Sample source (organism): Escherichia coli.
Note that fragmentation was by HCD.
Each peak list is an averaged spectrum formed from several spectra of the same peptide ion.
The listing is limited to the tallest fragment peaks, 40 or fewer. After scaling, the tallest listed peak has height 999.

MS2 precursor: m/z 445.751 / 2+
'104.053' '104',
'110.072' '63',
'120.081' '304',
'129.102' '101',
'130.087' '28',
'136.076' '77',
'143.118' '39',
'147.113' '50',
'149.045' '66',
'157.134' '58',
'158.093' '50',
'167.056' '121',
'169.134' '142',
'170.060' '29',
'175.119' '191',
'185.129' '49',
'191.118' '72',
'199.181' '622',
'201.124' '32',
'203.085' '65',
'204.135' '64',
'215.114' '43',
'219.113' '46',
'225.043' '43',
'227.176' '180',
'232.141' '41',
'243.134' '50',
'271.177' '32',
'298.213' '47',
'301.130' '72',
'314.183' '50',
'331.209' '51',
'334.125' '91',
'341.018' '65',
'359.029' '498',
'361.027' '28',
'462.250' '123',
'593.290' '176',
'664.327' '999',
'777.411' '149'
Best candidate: IIAMMVGR
Confidence: 0.99
Intensity explained: 60% | Taxon: Escherichia coli
Peak identities: 175.12 y1, 232.14 y2, 331.21 y3, 462.25 y4, 593.29 y5, 664.33 y6, 777.41 y7, 227.18 b2, 298.21 b3, 158.09 y1-17, 215.11 y2-17, 314.18 y3-17, 199.18 a2, 157.13 int(IA-28), 185.13 int(IA), 203.09 int(AM), 334.13 int(AMM), 104.05 M immonium